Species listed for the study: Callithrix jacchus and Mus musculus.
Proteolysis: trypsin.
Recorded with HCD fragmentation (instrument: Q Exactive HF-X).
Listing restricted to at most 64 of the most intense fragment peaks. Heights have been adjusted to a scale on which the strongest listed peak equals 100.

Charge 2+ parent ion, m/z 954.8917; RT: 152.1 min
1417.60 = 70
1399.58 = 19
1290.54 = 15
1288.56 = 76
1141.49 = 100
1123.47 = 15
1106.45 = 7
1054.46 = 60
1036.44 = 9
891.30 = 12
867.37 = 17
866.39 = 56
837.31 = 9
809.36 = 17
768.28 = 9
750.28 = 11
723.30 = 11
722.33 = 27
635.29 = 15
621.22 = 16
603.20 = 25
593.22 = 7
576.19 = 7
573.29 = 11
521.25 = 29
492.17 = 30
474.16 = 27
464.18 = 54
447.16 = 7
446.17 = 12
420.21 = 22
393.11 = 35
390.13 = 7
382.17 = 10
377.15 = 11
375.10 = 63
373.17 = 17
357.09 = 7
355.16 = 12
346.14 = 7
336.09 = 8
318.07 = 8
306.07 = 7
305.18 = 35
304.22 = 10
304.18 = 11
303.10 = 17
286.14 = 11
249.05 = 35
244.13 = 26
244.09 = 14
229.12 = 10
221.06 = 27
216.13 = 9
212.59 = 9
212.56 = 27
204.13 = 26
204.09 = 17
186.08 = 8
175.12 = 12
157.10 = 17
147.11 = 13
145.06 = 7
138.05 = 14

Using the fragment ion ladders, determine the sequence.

In neutral form, the 2+ precursor at m/z 954.8917 has a mass of 1907.769 Da.

y fragments, read from the C-terminus, starting with one water and one proton (19.018):
y1 147.11: +128.09 = K
y2 204.13: +57.02 = G
y3 305.18: +101.05 = T
y4 420.21: +115.03 = D
y5 521.25: +101.04 = T
y6 635.29: +114.04 = N
y7 722.33: +87.04 = S
y8 809.36: +87.03 = S
y9 866.39: +57.03 = G
y11 1054.46: +188.07 = a gap (could be G + M, or S + T, in either order)
y12 1141.49: +87.03 = S
y13 1288.56: +147.07 = F
y14 1417.60: +129.04 = E
Last y ion to whole peptide (MH+): 491.18 = a stretch that the mass alone does not identify

Here is the b series, read from the N-terminus and starting from a proton (1.007):
b2 249.05: +248.04 = a gap (could be C(+58.01) + S, in either order)
b3 336.09: +87.04 = S
b4 393.11: +57.02 = G
b5 492.17: +99.06 = V
b6 621.22: +129.05 = E
b7 768.28: +147.06 = F

The steps fix <gap 248.04>SGVEFS<gap 188.07>GSSNTDTGK, where a mass stands for residues that they leave open.

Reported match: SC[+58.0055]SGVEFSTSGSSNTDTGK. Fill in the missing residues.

248.04 Da is SC[+58.0055], whose residues add up to 248.047.
188.07 Da is TS, whose residues add up to 188.080.
Peptide mass: 1907.769 Da (calculated).

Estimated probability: 0.99
Marked peaks:
| m/z | ion |
|---|---|
| 147.11 | y1 |
| 204.13 | y2 |
| 305.18 | y3 |
| 420.21 | y4 |
| 521.25 | y5 |
| 635.29 | y6 |
| 722.33 | y7 |
| 809.36 | y8 |
| 866.39 | y9 |
| 1054.46 | y11 |
| 1141.49 | y12 |
| 1288.56 | y13 |
| 1417.60 | y14 |
| 249.05 | b2 |
| 336.09 | b3 |
| 393.11 | b4 |
| 492.17 | b5 |
| 621.22 | b6 |
| 768.28 | b7 |
| 1123.47 | y12-H2O |
| 1399.58 | y14-H2O |
| 318.07 | b3-H2O |
| 375.10 | b4-H2O |
| 474.16 | b5-H2O |
| 603.20 | b6-H2O |
| 750.28 | b7-H2O |
| 837.31 | b8-H2O |
| 221.06 | a2 |
| 464.18 | a5 |
| 593.22 | a6 |
| 145.06 | int SG |
| 157.10 | int GV |
| 229.12 | int VE |
| 244.13 | int SGV |
| 286.14 | int GVE |
| 306.07 | int C[+58.0055]SG |
| 373.17 | int SGVE |